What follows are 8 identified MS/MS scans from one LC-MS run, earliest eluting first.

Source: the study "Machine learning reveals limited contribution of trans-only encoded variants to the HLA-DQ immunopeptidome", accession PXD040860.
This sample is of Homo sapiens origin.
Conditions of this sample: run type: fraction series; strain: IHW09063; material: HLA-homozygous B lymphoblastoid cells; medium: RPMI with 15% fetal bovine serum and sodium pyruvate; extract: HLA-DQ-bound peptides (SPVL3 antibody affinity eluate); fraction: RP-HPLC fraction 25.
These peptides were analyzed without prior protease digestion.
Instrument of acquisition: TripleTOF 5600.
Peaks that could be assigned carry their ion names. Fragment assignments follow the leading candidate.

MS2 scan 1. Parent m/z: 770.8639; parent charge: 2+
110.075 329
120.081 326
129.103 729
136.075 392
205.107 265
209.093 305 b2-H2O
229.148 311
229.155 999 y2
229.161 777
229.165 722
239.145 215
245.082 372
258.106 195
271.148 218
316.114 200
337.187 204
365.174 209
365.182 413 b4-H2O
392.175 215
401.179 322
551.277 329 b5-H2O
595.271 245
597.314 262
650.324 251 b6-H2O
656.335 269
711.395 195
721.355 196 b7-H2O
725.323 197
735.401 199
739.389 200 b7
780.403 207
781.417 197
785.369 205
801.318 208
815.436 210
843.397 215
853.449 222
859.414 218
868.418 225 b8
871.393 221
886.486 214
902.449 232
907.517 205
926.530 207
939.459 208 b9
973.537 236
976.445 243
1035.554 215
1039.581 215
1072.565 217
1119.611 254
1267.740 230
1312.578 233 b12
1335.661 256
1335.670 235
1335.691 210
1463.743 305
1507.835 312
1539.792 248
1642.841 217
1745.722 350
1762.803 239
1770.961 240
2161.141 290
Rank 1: EPGVWVAEAEDEPL (confidence 0.90)
Chemical formula: C69H101N15O25 | Precursor error: +2.6 ppm

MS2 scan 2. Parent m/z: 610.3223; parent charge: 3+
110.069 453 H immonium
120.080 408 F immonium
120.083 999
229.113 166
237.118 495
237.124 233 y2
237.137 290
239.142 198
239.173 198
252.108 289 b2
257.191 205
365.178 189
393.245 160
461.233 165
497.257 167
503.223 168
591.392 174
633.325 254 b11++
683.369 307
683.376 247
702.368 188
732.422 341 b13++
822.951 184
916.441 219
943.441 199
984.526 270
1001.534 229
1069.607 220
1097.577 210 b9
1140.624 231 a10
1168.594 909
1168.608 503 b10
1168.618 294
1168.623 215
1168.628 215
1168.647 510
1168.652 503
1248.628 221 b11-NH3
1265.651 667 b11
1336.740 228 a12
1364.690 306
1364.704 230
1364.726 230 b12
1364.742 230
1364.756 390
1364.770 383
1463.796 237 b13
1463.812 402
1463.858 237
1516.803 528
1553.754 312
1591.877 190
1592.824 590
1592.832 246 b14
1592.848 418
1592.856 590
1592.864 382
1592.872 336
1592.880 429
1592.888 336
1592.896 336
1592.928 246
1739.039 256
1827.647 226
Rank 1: HNFVIRCNLAPVVEFA (confidence 0.90)
Chemical formula: C84H129N23O21S | Precursor error: -0.2 ppm

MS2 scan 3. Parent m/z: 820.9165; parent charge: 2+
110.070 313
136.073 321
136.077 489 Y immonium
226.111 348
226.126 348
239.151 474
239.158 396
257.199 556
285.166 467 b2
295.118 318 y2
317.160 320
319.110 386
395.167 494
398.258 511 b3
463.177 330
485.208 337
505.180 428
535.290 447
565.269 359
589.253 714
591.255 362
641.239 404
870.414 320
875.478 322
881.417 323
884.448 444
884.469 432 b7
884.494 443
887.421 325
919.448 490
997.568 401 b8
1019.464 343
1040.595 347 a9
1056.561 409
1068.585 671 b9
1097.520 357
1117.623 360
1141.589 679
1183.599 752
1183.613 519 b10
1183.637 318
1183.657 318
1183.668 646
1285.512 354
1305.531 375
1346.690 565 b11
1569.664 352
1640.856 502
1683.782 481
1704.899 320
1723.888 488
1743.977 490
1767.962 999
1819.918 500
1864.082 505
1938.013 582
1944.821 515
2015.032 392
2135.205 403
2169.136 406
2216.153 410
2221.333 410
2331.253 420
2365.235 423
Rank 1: RQIPQNFIADYFE (confidence 0.99)
Chemical formula: C76H109N19O22 | Precursor error: +11.6 ppm

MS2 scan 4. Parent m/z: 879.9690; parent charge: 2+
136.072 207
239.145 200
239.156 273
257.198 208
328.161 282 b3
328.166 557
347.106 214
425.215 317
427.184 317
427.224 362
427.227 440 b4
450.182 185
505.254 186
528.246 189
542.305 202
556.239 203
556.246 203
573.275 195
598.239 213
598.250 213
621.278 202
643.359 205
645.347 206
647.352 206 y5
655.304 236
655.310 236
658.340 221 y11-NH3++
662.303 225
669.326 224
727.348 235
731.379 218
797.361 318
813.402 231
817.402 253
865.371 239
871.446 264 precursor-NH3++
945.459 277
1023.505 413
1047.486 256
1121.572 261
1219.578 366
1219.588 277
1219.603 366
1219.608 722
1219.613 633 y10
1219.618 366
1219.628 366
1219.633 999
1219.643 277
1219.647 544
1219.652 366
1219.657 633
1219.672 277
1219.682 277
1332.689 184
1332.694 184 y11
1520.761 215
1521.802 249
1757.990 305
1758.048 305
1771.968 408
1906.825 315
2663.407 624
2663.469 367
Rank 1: VNNVLPVFDNLMQQK (confidence 0.90)
Chemical formula: C78H127N21O23S | Precursor error: +5.7 ppm

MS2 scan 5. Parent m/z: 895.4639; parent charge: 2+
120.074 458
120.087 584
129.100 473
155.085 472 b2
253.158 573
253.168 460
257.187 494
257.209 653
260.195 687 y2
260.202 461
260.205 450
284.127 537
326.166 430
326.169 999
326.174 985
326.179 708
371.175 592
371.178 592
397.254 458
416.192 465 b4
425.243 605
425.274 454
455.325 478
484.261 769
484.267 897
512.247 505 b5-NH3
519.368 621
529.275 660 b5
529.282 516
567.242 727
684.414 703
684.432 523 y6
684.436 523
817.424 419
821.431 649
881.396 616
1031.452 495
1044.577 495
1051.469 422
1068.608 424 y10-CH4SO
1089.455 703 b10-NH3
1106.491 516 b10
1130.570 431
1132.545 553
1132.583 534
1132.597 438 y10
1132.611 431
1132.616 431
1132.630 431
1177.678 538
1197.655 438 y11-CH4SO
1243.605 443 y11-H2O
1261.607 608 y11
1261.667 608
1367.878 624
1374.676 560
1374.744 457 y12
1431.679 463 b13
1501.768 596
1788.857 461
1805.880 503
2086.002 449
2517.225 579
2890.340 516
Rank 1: GPFNIESVM(ox)DPIDVKI (confidence 0.90)
Chemical formula: C80H128N18O26S | Precursor error: +9.2 ppm

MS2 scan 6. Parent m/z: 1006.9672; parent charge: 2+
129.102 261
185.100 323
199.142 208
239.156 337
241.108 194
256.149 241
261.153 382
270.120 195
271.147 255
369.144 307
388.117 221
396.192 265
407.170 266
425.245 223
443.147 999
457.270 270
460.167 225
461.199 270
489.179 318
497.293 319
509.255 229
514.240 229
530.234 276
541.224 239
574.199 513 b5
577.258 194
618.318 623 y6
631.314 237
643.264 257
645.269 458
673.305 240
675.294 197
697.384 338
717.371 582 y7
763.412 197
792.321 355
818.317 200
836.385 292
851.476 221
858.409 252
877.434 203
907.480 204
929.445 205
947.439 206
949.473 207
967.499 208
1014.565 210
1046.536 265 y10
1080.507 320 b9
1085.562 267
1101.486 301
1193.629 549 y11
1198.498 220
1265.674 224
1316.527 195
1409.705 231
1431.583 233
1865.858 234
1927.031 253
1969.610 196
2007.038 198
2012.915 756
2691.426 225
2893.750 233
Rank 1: MPDDDVFFITDVKIDDAG (confidence 0.90)
Chemical formula: C89H133N19O32S | Precursor error: +5.6 ppm

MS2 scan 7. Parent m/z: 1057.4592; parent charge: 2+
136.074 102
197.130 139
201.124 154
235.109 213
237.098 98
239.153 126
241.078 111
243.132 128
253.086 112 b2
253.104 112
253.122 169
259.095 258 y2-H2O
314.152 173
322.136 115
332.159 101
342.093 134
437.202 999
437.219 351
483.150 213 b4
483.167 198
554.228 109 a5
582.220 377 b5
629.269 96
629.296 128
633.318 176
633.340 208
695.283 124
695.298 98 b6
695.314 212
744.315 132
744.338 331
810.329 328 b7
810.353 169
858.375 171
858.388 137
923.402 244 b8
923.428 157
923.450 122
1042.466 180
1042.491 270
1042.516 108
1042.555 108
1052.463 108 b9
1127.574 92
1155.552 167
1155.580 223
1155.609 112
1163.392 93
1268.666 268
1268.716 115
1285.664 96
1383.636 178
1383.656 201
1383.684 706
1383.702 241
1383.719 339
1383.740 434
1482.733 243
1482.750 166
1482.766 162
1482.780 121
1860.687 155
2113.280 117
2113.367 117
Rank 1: HDDDVIDIEDDLDDVIEE (confidence 0.90)
Chemical formula: C87H132N20O41 | Precursor error: +8.5 ppm
Another precursor seems to contribute: DIREDDNIAIIDVPVPSFS [z=2] - y2 = 253.12; y4 = 437.20; b5 = 629.30; y6 = 633.32; b6 = 744.32; b9 = 1042.49; b10 = 1155.58; b11 = 1268.67; b12 = 1383.68; b13 = 1482.75

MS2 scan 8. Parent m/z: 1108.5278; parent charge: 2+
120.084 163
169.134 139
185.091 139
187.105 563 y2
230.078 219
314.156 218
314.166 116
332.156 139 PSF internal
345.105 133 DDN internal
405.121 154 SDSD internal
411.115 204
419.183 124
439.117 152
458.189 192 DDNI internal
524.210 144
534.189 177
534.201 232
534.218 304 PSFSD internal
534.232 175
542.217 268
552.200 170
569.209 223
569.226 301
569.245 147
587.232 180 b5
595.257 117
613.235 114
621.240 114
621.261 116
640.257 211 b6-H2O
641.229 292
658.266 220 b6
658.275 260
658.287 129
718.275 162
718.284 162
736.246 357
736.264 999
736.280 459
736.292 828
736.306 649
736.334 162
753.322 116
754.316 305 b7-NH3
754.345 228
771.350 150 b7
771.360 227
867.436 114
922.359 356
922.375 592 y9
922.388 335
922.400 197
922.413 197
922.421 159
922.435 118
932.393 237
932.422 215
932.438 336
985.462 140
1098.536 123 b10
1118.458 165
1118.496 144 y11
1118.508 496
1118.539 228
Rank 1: EDDNIAIIDVPVPSFSDSDPA (confidence 0.90)
Chemical formula: C96H146N22O38 | Precursor error: +10.9 ppm